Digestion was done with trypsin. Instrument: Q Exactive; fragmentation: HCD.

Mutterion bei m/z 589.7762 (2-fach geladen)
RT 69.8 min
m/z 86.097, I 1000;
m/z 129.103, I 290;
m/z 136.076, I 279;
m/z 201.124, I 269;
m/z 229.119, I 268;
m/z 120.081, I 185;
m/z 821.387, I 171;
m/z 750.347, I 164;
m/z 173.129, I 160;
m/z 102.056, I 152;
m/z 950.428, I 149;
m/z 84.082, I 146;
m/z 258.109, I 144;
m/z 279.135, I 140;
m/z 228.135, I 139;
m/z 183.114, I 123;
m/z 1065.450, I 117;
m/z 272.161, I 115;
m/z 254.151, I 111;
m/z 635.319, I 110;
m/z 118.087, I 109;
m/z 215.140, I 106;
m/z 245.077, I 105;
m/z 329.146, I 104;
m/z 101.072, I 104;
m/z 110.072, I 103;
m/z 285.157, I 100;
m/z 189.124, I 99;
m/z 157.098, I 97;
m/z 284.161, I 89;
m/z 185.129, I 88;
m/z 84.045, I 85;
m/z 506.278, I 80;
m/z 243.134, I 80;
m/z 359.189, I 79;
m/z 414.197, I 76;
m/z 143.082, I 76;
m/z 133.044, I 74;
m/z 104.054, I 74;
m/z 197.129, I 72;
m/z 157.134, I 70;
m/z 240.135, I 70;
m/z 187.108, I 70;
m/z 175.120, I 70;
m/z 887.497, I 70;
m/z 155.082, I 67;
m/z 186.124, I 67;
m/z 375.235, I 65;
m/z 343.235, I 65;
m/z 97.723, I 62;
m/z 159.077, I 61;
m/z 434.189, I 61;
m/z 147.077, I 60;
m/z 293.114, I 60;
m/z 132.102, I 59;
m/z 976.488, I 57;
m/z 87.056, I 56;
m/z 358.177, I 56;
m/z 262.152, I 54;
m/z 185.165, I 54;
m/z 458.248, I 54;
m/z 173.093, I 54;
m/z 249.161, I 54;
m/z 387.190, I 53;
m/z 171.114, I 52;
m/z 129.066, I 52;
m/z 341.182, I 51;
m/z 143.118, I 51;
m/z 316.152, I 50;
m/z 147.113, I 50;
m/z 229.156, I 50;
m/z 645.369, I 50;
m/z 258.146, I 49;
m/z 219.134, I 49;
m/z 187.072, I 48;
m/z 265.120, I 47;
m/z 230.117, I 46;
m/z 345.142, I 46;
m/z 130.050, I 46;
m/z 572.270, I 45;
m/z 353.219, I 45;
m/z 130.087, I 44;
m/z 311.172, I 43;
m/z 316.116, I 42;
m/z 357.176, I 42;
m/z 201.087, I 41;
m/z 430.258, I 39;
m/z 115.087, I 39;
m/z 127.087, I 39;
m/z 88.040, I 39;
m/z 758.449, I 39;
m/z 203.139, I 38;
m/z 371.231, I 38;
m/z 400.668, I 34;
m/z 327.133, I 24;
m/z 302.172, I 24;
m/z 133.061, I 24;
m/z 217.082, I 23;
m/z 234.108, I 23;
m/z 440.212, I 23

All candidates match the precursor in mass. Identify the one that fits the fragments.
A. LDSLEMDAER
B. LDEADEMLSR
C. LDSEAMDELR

LDEADEMLSR, candidate B. Ion types: b and y; matched: 5 for A, 10 for B and 5 for C.

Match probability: 0.99
Fragment annotation:
Imm-E-H2O 84.045
Imm-L/I 86.097
Imm-D 88.040
Imm-E 102.056
Imm-M 104.054
y1 175.120
a2 201.124
b2 229.119
y2 262.152
internal-DEA 316.116
y3 375.235
y4 506.278
y5 635.319
y6 750.347
y7 821.387
y8 950.428
y9 1065.450